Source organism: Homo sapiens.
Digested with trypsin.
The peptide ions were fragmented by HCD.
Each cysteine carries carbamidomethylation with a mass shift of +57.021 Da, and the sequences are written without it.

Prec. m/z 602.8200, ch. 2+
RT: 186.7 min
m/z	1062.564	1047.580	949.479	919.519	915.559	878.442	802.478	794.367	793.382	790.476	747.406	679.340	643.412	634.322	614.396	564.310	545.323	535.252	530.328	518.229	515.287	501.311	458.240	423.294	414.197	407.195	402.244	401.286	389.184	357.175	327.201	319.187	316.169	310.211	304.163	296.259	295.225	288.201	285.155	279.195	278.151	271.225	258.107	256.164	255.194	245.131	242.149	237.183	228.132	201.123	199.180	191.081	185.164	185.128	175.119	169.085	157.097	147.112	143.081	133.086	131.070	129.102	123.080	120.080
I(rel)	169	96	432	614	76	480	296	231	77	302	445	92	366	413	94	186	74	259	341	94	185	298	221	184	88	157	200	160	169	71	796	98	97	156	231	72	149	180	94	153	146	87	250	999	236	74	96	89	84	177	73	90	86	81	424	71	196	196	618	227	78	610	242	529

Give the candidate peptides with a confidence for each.
[Carbamyl]-VLAMLVQEMK
Confidence: very strong
Not ruled out: n/a

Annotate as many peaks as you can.
m/z 256.164: b2
m/z 327.201: b3
m/z 143.081: b1
m/z 129.102: y1-18
m/z 878.442: y7
m/z 747.406: y6
m/z 949.479: y8
m/z 634.322: y5
m/z 535.252: y4
m/z 458.240: b4
m/z 147.112: y1
m/z 389.184: y3-18
m/z 1062.564: y9
m/z 407.195: y3
m/z 278.151: y2
m/z 316.169: int. LAM
m/z 518.229: y4-17
m/z 357.175: int. VQE

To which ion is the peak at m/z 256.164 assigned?
Peak m/z 256.164 -> b2: the first 2 residues (VL), charge 1+.

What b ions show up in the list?
b1, b2, b3 and b4.

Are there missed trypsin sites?
None were missed.